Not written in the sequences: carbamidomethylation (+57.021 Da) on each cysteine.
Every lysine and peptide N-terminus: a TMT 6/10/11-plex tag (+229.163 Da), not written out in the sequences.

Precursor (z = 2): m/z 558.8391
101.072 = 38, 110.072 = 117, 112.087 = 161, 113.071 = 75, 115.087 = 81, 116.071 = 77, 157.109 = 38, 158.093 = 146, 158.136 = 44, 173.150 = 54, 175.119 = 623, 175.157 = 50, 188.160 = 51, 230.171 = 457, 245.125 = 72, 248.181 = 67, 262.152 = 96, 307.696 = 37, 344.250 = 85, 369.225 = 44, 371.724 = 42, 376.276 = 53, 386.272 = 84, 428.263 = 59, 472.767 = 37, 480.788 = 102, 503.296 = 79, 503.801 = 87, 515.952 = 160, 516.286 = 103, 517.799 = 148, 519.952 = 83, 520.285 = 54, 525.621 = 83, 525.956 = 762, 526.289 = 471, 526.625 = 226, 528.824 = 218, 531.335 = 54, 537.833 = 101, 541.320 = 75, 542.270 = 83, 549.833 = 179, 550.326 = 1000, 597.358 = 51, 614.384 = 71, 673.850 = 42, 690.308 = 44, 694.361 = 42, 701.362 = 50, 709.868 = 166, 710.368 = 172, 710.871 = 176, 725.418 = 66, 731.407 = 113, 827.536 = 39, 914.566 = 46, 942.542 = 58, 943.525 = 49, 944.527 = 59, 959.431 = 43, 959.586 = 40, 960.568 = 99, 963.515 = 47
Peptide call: RVEQLSR
Probability correct: 90%
Modifications: only the fixed ones; Molecular formula: C44[13C]4H86N15[15N]O14; Mass error: +2.0 ppm; Bond coverage: 5 of 6; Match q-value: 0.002; From protein: CCAAT enhancer binding protein beta (CEBPB, I3KZ92); Residues: 255-261; Organism: Oreochromis niloticus; Measured neutral mass: 1115.664 Da
Peak labels:
101.072 = 38 Q immonium, 110.072 = 117 none, 112.087 = 161 R-NH3 immonium, 113.071 = 75 none, 115.087 = 81 none, 116.071 = 77 none, 157.109 = 38 y1-H2O, 158.093 = 146 y1-NH3, 158.136 = 44 none, 173.150 = 54 none, 175.119 = 623 y1, 175.157 = 50 none, 188.160 = 51 none, 230.171 = 457 tag ion, 245.125 = 72 y2-NH3, 248.181 = 67 none, 262.152 = 96 y2, 307.696 = 37 none, 344.250 = 85 none, 369.225 = 44 none, 371.724 = 42 b4^2, 376.276 = 53 none, 386.272 = 84 b1, 428.263 = 59 b5^2, 472.767 = 37 none, 480.788 = 102 none, 503.296 = 79 y4, 503.801 = 87 none, 515.952 = 160 none, 516.286 = 103 none, 517.799 = 148 none, 519.952 = 83 none, 520.285 = 54 none, 525.621 = 83 none, 525.956 = 762 none, 526.289 = 471 none, 526.625 = 226 none, 528.824 = 218 none, 531.335 = 54 none, 537.833 = 101 none, 541.320 = 75 none, 542.270 = 83 none, 549.833 = 179 p-H2O^2, 550.326 = 1000 p-NH3^2, 597.358 = 51 b3-NH3, 614.384 = 71 b3, 673.850 = 42 none, 690.308 = 44 none, 694.361 = 42 none, 701.362 = 50 none, 709.868 = 166 none, 710.368 = 172 none, 710.871 = 176 none, 725.418 = 66 b4-NH3, 731.407 = 113 y6, 827.536 = 39 none, 914.566 = 46 none, 942.542 = 58 none, 943.525 = 49 none, 944.527 = 59 none, 959.431 = 43 none, 959.586 = 40 none, 960.568 = 99 none, 963.515 = 47 none

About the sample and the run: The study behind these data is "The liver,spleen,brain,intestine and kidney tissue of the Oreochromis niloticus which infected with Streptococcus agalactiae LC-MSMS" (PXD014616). The sample derives from Oreochromis niloticus niloticus. The sample: fraction: 5. Digestion was done with trypsin. Acquisition details: instrument Q Exactive, fragmentation HCD.